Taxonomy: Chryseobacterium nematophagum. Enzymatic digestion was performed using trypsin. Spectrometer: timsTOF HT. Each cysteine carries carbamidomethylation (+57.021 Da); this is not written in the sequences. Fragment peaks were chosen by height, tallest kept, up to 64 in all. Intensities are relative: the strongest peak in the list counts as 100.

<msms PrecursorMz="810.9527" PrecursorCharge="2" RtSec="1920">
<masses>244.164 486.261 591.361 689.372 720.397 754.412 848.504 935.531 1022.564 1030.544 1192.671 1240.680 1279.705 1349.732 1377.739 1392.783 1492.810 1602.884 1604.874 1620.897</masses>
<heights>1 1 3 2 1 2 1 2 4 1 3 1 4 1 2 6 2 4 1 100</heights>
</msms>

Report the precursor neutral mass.
A neutral mass of 1619.891 Da follows from (m/z − 1.00728) × 2.

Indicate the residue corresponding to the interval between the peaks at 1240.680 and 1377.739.
Between the peaks lies a gap of 137.059, matching histidine (H), for which the residue mass is 137.059.

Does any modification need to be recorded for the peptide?
Yes, namely deamidation on Q10.

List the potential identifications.
IDISGLSSKQ[Deamidated]PLHPK
Match probability: 0.99
Other candidates: none

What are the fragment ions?
244.164 = y2, 486.261 = b5, 591.361 = y5, 689.372 = b13^2+, 720.397 = y6, 754.412 = y14^2+, 848.504 = y7, 935.531 = y8, 1022.564 = y9, 1030.544 = b10, 1192.671 = y11, 1240.680 = b12, 1279.705 = y12, 1377.739 = b13, 1392.783 = y13, 1620.897 = precursor

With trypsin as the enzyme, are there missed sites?
Number missed: 1, directly after K9.

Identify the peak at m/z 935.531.
Peak m/z 935.531 -> y8: the last 8 residues (SKQPLHPK), charge 1+.

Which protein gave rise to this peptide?
RHS repeat protein (D1631_08405, A0A3M7TEC9), residues 203 to 217; it is shared, with other genes numbering 1.

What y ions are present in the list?
y2, y5, y6, y7, y8, y9, y11, y12, y13 and y14.